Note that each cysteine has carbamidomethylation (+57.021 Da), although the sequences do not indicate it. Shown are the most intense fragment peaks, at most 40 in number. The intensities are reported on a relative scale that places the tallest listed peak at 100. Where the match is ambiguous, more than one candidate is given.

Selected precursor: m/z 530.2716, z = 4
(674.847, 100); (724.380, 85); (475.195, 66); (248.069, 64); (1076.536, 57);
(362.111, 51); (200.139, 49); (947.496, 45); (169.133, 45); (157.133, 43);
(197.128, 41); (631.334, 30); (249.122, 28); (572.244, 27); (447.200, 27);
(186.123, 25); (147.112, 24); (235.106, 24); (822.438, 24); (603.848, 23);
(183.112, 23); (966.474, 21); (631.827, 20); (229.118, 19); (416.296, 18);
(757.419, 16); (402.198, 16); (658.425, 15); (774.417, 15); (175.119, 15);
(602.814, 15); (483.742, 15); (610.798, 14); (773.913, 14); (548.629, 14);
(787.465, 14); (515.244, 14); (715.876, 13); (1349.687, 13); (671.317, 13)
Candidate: SCNIPVVSGKECEEIIRK
Reliability: 99%
Lower-ranked matches: -
Calculated monoisotopic mass: 2117.0609 Da; Error: -1.7 ppm; Bond coverage: 14 of 17; Protein: Fibrinogen beta chain (FGB, P02675); Taxon: Homo sapiens; Precursor neutral mass: 2117.057 Da
Identified fragments:
(674.847, 100) [y11^2]; (724.380, 85) [y12^2]; (475.195, 66) [b4]; (248.069, 64) [b2]; (1076.536, 57) [y8];
(362.111, 51) [b3]; (200.139, 49) [y3-NH3^2]; (947.496, 45) [y7]; (169.133, 45) [internal PV-CO]; (157.133, 43) [none];
(197.128, 41) [internal PV]; (631.334, 30) [y10^2]; (249.122, 28) [none]; (572.244, 27) [b5]; (447.200, 27) [a4];
(186.123, 25) [internal GK]; (147.112, 24) [y1]; (235.106, 24) [none]; (822.438, 24) [y14^2]; (603.848, 23) [none];
(183.112, 23) [none]; (966.474, 21) [none]; (631.827, 20) [none]; (229.118, 19) [none]; (416.296, 18) [y3];
(757.419, 16) [none]; (402.198, 16) [internal SGKE]; (658.425, 15) [y5]; (774.417, 15) [y13^2 M+1]; (175.119, 15) [none];
(602.814, 15) [y9^2]; (483.742, 15) [none]; (610.798, 14) [none]; (773.913, 14) [y13^2]; (548.629, 14) [y14^3];
(787.465, 14) [y6]; (515.244, 14) [none]; (715.876, 13) [none]; (1349.687, 13) [none]; (671.317, 13) [b6]

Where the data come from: Sampled organism(s): Homo sapiens. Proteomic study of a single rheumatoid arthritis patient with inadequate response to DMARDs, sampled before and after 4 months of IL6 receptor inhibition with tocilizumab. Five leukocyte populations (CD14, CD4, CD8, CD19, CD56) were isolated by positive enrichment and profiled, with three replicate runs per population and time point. These are HCD spectra.